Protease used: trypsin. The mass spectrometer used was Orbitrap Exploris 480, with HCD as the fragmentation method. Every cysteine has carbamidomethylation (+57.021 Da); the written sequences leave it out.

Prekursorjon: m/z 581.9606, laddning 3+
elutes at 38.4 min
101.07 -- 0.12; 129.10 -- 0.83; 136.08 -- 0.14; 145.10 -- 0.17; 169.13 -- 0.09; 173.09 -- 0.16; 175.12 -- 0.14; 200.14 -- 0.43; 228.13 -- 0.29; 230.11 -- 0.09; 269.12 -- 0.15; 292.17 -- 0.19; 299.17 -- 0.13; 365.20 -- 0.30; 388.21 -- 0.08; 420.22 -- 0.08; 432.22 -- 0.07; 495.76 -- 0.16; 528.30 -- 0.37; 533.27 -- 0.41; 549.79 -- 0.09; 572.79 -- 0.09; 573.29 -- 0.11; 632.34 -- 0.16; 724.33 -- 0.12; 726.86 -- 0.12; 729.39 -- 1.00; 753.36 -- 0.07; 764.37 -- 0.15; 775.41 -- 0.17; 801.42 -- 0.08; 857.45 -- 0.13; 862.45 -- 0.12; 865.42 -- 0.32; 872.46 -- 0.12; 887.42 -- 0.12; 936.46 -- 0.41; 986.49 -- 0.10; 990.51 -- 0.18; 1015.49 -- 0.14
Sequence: YKPGNPTEQPVTQER
Match probability: 99%
Mods: none
Molecular formula: C75H118N22O26
Calculated mass: 1742.8588 Da
Explained intensity: 41%
Ion assignments: 175.12 y1, 432.22 y3, 533.27 y4, 632.34 y5, 729.39 y6, 365.20 y6++, 857.45 y7, 986.49 y8, 726.86 y13++, 292.17 b2, 887.42 b8, 1015.49 b9, 420.22 y7-H2O++, 269.12 PGN internal, 101.07 Imm-Q, 136.08 Imm-Y
Likely interfering peptide: NLATSQM[Oxidation]VQR (2+, m/z 582.30): 228.13 b2, 299.17 b3, 764.37 y6, 865.42 y7, 936.46 y8